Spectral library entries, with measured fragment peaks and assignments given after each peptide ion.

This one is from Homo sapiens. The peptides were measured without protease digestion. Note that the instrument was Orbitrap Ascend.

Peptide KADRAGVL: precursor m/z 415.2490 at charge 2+
• 110.071=69
• 119.049=96
• 120.081=99
• 123.044=87
• 129.102=330
• 132.102=72 = y1+
• 135.035=32
• 136.076=615
• 139.087=25
• 141.103=20
• 143.118=42
• 147.044=71
• 157.109=33
• 159.113=22
• 165.055=373
• 166.086=25
• 171.113=34
• 182.081=369
• 182.091=26
• 183.114=21 = b2-NH3+
• 200.140=23 = b2+
• 255.109=21
• 267.144=20
• 277.138=19
• 283.129=50
• 286.097=26
• 289.138=24
• 300.141=31
• 300.167=20 = b6++
• 303.487=22
• 311.200=26
• 311.694=37
• 324.208=20
• 325.793=21
• 326.671=23
• 326.966=120
• 327.190=62
• 328.503=21
• 341.188=24 = b7-NH3++
• 344.977=241
• 351.194=24
• 351.689=54
• 355.847=28
• 358.707=51
• 393.206=31
• 395.721=64
• 401.719=33
• 417.241=146
• 437.237=57
• 458.760=51
• 459.252=65
• 459.746=124
• 472.757=426
• 474.267=140
• 481.764=154
• 484.276=24
• 485.251=30
• 487.270=36
• 488.262=25
• 489.314=26
• 491.742=25
• 496.275=191
• 499.261=26
• 507.736=24
• 509.776=39
• 510.273=173
• 515.331=66 = y5+
• 518.289=330
• 523.282=266
• 532.288=104
• 542.305=31 = b5+
• 549.302=36
• 565.808=90
• 575.825=25
• 582.300=45 = b6-NH3+
• 588.313=53
• 589.297=63
• 599.326=46 = b6+
• 630.358=255 = y6+
• 644.337=158
• 660.333=185
• 670.405=259 = a7+
• 681.372=101 = b7-NH3+
• 698.396=198 = b7+
• 701.319=47
• 701.395=999 = y7+
• 711.377=59
• 719.395=544
• 730.401=25
• 731.368=524
• 773.404=32
• 774.415=58
• 812.462=456
• 816.443=48
• 829.489=582 = p+
• 861.468=237
• 934.522=364
• 1001.526=337
• 1017.542=108
• 1027.545=195
Estimated probability: 98%